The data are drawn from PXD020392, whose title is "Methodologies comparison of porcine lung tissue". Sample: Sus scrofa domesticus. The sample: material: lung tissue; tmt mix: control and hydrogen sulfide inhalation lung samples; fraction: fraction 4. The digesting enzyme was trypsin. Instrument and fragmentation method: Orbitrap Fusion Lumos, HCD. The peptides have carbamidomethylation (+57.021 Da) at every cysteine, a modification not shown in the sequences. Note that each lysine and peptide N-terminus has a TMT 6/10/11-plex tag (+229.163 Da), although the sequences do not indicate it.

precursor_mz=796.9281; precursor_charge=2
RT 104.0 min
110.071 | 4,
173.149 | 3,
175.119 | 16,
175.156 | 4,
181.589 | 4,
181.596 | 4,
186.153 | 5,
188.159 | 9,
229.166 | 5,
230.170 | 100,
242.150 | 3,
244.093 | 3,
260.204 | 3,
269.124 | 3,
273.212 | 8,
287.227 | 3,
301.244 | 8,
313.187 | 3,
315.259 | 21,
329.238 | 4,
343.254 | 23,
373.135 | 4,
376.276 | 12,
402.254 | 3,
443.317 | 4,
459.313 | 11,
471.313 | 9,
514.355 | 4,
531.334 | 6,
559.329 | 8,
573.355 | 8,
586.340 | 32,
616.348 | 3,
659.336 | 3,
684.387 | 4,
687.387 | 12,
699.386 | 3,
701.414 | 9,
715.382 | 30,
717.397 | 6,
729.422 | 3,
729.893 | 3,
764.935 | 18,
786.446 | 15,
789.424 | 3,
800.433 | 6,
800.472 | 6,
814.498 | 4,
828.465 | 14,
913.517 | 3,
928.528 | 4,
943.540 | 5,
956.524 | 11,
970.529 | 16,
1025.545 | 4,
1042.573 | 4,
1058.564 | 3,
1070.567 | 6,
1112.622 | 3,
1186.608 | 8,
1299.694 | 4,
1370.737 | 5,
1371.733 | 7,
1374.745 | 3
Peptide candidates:
1) ITDGTM[Oxidation]LQAIER	0.99
Calculated monoisotopic mass: 1591.8442 Da | Mass error: -1.6 ppm | Share of listed intensity explained: 39% | Bonds covered: 6 of 11 | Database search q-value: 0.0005 | Observed mass: 1591.842 Da | Stretches of unproven order: T2-D3, L7-E11
Peak identities: 175.119 (y1), 729.422 (y6), 343.254 (b1), 559.329 (b3), 616.348 (b4), 717.397 (b5), 970.529 (y9-CH4SO), 1186.608 (y11-CH4SO), 699.386 (b5-H2O), 800.433 (b6-CH4SO), 913.517 (b7-CH4SO), 315.259 (a1), 531.334 (a3), 230.170 (intact tag)